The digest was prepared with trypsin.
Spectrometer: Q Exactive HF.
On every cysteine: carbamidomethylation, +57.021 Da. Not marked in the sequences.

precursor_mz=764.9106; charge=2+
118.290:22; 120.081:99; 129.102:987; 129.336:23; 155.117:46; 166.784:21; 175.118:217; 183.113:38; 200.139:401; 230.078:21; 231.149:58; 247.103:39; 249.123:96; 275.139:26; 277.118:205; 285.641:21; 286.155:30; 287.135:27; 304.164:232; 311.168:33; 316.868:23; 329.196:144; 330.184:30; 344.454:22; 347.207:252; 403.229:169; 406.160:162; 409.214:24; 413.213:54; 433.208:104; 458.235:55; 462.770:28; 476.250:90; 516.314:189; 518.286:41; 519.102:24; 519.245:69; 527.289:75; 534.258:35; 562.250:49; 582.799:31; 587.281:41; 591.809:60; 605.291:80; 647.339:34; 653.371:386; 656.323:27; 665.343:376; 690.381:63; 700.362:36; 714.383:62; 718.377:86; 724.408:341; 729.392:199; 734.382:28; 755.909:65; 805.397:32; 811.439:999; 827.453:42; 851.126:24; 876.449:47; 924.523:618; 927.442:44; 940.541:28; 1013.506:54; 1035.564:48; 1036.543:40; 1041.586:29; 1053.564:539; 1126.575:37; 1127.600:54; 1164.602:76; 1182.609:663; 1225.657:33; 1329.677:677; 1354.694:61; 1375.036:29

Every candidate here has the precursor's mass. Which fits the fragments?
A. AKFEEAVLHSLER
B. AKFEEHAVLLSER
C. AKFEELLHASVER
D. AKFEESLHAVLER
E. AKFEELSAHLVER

Choice E (AKFEELSAHLVER). Count the b and y ions that match: 17 for A, 17 for B, 21 for C, 21 for D and 27 for E.

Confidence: almost certain, 99%
Explained peaks:
120.081	Imm-F
175.118	y1
183.113	b2-NH3
200.139	b2
249.123	internal-FE-CO
277.118	internal-FE
287.135	y2-NH3
304.164	y2
329.196	b3-H2O
330.184	b3-NH3
347.207	b3
403.229	y3
406.160	internal-FEE
458.235	b4-H2O
462.770	y8 2+
476.250	b4
516.314	y4
518.286	y9-H2O 2+
519.245	internal-FEEL
527.289	y9 2+
534.258	internal-KFEE
582.799	y10-H2O 2+
587.281	b5-H2O
591.809	y10 2+
605.291	b5
653.371	y5
665.343	y11 2+
690.381	a6
700.362	b6-H2O
718.377	b6
724.408	y6
729.392	y12 2+
755.909	precursor-H2O 2+
805.397	b7
811.439	y7
876.449	b8
924.523	y8
1013.506	b9
1035.564	y9-H2O
1036.543	y9-NH3
1053.564	y9
1126.575	b10
1164.602	y10-H2O
1182.609	y10
1225.657	b11
1329.677	y11
1354.694	b12